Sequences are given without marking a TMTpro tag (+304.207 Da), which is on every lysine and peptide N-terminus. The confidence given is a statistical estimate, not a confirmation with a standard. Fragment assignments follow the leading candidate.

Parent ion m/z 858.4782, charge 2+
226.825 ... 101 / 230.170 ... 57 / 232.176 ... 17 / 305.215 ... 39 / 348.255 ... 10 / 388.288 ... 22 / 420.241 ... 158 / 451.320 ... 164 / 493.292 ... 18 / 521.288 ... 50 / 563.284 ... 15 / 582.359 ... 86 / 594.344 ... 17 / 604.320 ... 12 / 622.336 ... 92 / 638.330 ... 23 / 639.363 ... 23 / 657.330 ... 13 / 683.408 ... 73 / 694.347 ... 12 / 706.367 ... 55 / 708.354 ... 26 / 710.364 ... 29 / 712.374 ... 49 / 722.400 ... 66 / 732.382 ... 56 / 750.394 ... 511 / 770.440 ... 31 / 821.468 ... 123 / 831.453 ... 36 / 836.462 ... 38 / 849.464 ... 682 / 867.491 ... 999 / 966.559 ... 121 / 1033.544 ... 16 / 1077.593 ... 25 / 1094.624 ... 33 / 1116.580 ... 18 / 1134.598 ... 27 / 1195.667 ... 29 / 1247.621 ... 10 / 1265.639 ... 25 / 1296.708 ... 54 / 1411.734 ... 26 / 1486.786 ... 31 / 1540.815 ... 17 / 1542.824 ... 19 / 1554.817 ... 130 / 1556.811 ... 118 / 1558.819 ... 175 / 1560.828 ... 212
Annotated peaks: y1 +K 451.320, y2 +M 582.359, y3 +T 683.408, y4 +S 770.440, y5 +P 867.491, y6 +V 966.559, y7 +Q 1094.624, y8 +T 1195.667, y9 +T 1296.708, b1 +D 420.241, b2 +T 521.288, b3 +T 622.336, b4 +Q 750.394, b5 +V 849.464, b7 +PS 1033.544, b8 +T 1134.598, b9 +M 1265.639, y7-NH3 1077.593, b3-H2O 604.320, b4-H2O 732.382, b5-H2O 831.453, b8-H2O 1116.580, b9-H2O 1247.621, a2 493.292, a3 594.344, a4 722.400, a5 821.468, cleaved tag 305.215
Proposed sequence: DTTQVPSTMK [99%]
Monoisotopic mass: 1714.9421 Da
Precursor error: -0.1 ppm
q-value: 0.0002

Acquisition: The peptides come from proteins digested with trypsin. Which instrument? Orbitrap Fusion Lumos.